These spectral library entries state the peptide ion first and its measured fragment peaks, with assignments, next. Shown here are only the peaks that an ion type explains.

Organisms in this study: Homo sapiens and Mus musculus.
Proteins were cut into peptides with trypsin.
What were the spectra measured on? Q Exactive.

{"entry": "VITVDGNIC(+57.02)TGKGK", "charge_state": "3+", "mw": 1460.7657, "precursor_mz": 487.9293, "peakList": [[129.102,744,"y1-H2O"],[130.086,115,"y1-NH3"],[133.043,83,"C(cam) immonium"],[147.112,156,"y1"],[185.165,999,"a2"],[186.123,95,"y2-H2O"],[187.107,153,"y2-NH3"],[204.134,108,"y2"],[213.159,217,"b2"],[287.097,88,"DGN internal"],[389.249,70,"y4"],[490.300,133,"y5"],[525.252,87,"y10++"],[525.756,101,"y10++ isotope"],[574.788,71,"y11++"],[625.312,111,"y12++"],[650.328,237,"y6"],[763.413,72,"y7"],[934.474,110,"y9"],[1032.477,72,"y10-NH3"],[1049.504,362,"y10"]]}
Confidence: 99%

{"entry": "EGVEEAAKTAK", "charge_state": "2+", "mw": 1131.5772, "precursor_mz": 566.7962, "peakList": [[84.045,114,"E-H2O immonium"],[84.081,433,"K-NH3 immonium"],[102.055,349,"a1"],[129.102,999,"y1-H2O"],[130.087,111,"y1-NH3"],[147.113,297,"y1"],[187.072,312,"b2"],[200.139,172,"y2-H2O"],[201.124,115,"y2-NH3"],[218.150,134,"y2"],[258.146,139,"a3"],[268.129,220,"b3-H2O"],[286.142,96,"b3"],[518.329,140,"y5"],[557.790,435,"precursor-H2O++"],[589.365,238,"y6"],[718.407,306,"y7"],[847.448,403,"y8"],[969.447,107,"b10-NH3"]]}
Confidence: 99%

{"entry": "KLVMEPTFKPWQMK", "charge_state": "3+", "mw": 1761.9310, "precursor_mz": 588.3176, "peakList": [[129.102,999,"y1-H2O"],[130.086,109,"y1-NH3"],[147.113,143,"y1"],[214.191,33,"a2"],[224.175,55,"b2-H2O"],[225.159,49,"b2-NH3"],[242.185,45,"b2"],[278.152,83,"y2"],[341.253,38,"b3"],[344.198,34,"LVM internal"],[345.175,55,"y5++"],[389.185,51,"y3-NH3"],[406.211,53,"y3"],[412.198,123,"PWQ internal"],[474.270,64,"PTFK internal"],[581.807,233,"y9++"],[592.291,44,"y4"],[601.337,79,"b5"],[637.324,55,"y10-H2O++"],[637.824,62,"y10-H2O++ isotope"],[689.343,440,"y5"],[711.850,44,"y11++"],[761.381,63,"y12++"],[761.884,83,"y12++ isotope"],[799.432,38,"b7"],[817.441,69,"y6"],[817.931,37,"y13++"],[946.504,46,"b8"],[964.504,87,"y7"],[1065.556,40,"y8"],[1162.609,181,"y9"],[1291.641,45,"y10"]]}
Confidence: 99%

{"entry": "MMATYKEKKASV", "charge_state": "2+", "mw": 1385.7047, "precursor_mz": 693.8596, "peakList": [[104.053,336,"M immonium"],[205.118,222,"y2"],[235.093,999,"a2"],[263.088,788,"b2"],[334.124,458,"b3"],[386.240,181,"y4-H2O"],[404.249,197,"y4"],[417.164,152,"b4-H2O"],[527.298,151,"y9++"],[532.346,194,"y5"],[562.819,415,"y10++"],[582.798,139,"b10-H2O++"],[591.800,378,"b10++"],[635.322,216,"b11++"],[661.389,196,"y6"],[684.854,428,"precursor-H2O++"],[789.479,356,"y7"],[1053.590,248,"y9"],[1124.620,425,"y10"]]}
Confidence: 99%

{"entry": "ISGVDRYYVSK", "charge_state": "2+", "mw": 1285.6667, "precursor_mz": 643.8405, "peakList": [[129.102,540,"y1-H2O"],[130.086,212,"y1-NH3"],[136.076,80,"Y immonium"],[147.112,511,"y1"],[173.128,269,"a2"],[201.123,226,"b2"],[216.134,238,"y2-H2O"],[234.144,999,"y2"],[240.134,121,"b3-H2O"],[258.144,59,"b3"],[333.213,131,"y3"],[408.222,60,"y6++"],[543.779,236,"y9++"],[587.297,597,"y10++"],[634.835,149,"precursor-H2O++"],[791.396,70,"b7"],[815.430,97,"y6"],[930.466,115,"y7"],[954.463,349,"b8"],[1025.539,423,"a9"],[1029.532,75,"y8"],[1053.536,482,"b9"],[1086.556,377,"y9"],[1112.566,84,"a10"],[1123.528,79,"b10-NH3"],[1140.562,197,"b10"],[1156.570,92,"y10-NH3"],[1173.591,561,"y10"]]}
Confidence: 99%